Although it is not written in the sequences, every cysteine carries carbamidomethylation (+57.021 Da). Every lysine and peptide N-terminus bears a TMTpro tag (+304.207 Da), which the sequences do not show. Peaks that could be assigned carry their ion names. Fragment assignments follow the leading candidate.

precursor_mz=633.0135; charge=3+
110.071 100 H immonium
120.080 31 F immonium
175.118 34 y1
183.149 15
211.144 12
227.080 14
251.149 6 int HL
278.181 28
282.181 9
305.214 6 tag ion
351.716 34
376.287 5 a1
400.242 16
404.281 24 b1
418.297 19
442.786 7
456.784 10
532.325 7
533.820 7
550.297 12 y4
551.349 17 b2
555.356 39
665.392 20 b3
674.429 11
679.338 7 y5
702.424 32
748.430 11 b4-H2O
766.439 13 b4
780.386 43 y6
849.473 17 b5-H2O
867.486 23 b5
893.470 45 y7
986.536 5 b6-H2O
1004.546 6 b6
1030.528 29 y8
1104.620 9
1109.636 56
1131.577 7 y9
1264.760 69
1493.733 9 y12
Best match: VFNTTHLTELFDR (prob. 90%)
PTMs: only the fixed ones | Elemental formula: C80[13C]7H134N20[15N]2O25 | Calculated mass: 1896.0066 Da | Error: +6.4 ppm | Matched intensity: 54% | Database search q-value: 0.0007 | Residues whose order the peaks leave open: L10-D12

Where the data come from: Digestion protease: trypsin. The data come from Orbitrap Exploris 480. Fragment peaks have been charge-reduced to 1+ wherever their charge could be determined.